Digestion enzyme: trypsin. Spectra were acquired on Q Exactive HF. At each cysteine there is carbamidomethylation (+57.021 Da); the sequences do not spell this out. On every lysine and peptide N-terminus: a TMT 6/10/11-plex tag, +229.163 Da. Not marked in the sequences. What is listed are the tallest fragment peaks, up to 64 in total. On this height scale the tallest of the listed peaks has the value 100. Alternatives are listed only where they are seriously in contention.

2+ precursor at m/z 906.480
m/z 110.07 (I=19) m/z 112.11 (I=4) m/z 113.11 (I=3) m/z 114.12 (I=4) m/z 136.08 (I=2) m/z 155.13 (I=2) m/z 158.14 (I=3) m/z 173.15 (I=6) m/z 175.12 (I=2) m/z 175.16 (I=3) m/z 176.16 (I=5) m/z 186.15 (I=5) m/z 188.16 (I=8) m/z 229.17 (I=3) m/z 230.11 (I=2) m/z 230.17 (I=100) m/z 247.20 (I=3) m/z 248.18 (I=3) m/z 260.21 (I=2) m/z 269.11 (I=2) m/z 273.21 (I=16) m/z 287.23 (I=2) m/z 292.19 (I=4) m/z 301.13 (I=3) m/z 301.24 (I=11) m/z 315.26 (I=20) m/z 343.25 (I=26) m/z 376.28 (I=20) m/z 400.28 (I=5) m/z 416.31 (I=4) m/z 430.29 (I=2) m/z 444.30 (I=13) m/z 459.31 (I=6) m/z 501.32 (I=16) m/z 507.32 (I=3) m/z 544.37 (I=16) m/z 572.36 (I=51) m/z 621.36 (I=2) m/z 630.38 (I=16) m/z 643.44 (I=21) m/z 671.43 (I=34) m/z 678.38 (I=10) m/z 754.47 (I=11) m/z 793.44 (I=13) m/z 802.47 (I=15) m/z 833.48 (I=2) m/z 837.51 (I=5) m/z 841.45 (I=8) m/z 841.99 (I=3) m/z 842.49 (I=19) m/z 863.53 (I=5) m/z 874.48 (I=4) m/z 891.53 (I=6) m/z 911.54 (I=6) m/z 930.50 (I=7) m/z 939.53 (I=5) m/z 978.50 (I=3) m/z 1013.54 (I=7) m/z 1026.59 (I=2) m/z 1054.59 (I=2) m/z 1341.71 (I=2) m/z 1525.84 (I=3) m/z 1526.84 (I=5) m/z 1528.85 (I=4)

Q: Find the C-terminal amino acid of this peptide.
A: Lysine, written K.

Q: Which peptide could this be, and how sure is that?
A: LTGAVM[Oxidation]H[Oxidation]YGNMK
Estimated confidence: 0.90

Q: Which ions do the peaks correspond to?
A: [(230.17, "cleaved tag"), (572.36, "b4"), (671.43, "b5"), (343.25, "b1"), (643.44, "a5"), (315.26, "a1"), (376.28, "y1"), (110.07, "Imm-H"), (501.32, "b3"), (544.37, "a4"), (444.30, "b2"), (754.47, "b6-64"), (678.38, "y4"), (841.45, "y5"), (874.48, "precursor-64^2"), (416.31, "a2"), (507.32, "y2"), (230.11, "int(TGA)"), (136.08, "Imm-Y"), (621.36, "y3")]

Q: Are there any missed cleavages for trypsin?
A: None.

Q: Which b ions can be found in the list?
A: b1, b2, b3, b4 and b5.

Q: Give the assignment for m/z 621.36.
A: m/z 621.36 is y3: the last 3 residues (NMK), charge 1+.

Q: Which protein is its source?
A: Myosin-2 (Myh2, G3UW82), residues 355 to 366 (not unique: other genes encoding it, 5).